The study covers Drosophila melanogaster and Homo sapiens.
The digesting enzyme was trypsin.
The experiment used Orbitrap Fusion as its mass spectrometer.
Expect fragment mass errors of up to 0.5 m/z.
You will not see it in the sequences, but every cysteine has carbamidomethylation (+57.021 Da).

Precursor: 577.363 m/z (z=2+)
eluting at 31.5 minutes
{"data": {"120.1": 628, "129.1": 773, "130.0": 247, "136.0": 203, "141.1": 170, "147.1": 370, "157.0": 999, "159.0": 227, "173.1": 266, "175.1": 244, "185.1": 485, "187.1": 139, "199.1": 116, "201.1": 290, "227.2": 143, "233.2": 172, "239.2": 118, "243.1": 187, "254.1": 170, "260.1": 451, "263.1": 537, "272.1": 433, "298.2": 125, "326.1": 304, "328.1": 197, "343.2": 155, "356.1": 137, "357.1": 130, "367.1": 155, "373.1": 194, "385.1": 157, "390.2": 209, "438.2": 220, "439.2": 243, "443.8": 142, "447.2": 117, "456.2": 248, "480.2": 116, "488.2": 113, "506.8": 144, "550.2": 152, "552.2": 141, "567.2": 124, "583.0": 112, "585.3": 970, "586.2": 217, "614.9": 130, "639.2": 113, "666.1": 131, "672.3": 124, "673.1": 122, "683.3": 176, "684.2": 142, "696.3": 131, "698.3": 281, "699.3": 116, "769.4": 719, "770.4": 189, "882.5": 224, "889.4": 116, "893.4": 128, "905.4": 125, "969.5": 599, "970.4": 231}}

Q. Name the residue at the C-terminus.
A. K (lysine).

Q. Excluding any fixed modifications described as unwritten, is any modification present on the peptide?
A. No.

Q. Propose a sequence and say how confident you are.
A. ALSLALPLDLK 99%

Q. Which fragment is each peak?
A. {"y1-H2O": 129.1, "y1": 147.1, "a2": 157.0, "b2": 185.1, "y2-NH3": 243.1, "b3-H2O": 254.1, "y2": 260.1, "b3": 272.1, "b4": 385.1, "b5-H2O": 438.2, "b5": 456.2, "y4": 488.2, "y5": 585.3, "y5 isotope": 586.2, "y6": 698.3, "y6 isotope": 699.3, "y7": 769.4, "y7 isotope": 770.4, "y8": 882.5, "y9": 969.5, "y9 isotope": 970.4}

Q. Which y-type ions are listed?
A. y1, y2, y4, y5, y6, y7, y8 and y9.

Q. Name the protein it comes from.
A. Uncharacterized protein (Dmel\CG42487, E1JIZ7, Drosophila melanogaster), residues 133 to 143.

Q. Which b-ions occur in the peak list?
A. b2, b3, b4 and b5.